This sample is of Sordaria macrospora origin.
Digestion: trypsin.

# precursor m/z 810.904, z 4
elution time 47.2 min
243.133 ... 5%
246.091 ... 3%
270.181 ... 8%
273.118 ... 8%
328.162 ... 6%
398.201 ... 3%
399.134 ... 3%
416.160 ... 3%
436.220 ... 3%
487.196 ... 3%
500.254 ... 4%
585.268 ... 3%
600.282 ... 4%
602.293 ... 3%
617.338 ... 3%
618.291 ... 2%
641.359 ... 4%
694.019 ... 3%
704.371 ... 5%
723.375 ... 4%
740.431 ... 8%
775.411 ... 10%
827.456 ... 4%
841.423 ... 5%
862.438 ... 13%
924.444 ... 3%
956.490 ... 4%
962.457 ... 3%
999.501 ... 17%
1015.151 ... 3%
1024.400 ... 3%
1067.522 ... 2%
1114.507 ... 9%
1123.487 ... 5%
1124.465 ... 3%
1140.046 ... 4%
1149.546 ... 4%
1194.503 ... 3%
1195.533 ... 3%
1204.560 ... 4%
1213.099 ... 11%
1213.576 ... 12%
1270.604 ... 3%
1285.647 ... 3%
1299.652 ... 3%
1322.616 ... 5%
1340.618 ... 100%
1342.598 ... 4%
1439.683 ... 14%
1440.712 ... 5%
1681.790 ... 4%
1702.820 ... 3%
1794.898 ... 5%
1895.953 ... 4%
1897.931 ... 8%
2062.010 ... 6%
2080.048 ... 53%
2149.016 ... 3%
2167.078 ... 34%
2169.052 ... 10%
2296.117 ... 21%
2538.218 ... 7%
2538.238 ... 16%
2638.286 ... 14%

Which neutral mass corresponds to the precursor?
3239.587 Da = 4 × (m/z − 1.00728).

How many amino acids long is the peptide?
Number of residues: 31.

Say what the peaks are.
243.133 [internal LE]; 246.091 [internal NM]; 270.181 [b3]; 273.118 [internal ASN]; 500.254 [y10^2+]; 585.268 [b6-17]; 602.293 [b6]; 617.338 [y6]; 641.359 [internal PSTINK]; 694.019 [y20^3+]; 704.371 [y7]; 775.411 [y8]; 841.423 [y16^2+]; 862.438 [y9]; 999.501 [y10]; 1140.046 [y22-17^2+]; 1204.560 [y23-17^2+]; 1213.099 [y23^2+]; 1322.616 [y13-18]; 1340.618 [y13]; 1439.683 [y14]; 1794.898 [y17]; 1895.953 [y18]; 2062.010 [y20-18]; 2080.048 [y20]; 2167.078 [y21]; 2296.117 [y22]; 2538.238 [y24]

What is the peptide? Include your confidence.
VVASNMTLEESPSTINKVPEDHSASGGWVAK
Certainty: near certain

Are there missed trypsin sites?
The enzyme failed to cut after K17, giving a count of 1.

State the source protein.
Glycine cleavage system H protein (SMACR_07976, A0A8S8ZPK6), residues 110 to 140.

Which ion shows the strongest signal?
m/z 1340.618 is due to y13, that is, the last 13 residues (PEDHSASGGWVAK), charge 1+.

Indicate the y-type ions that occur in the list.
y6, y7, y8, y9, y10, y13, y14, y16, y17, y18, y20, y21, y22, y23 and y24.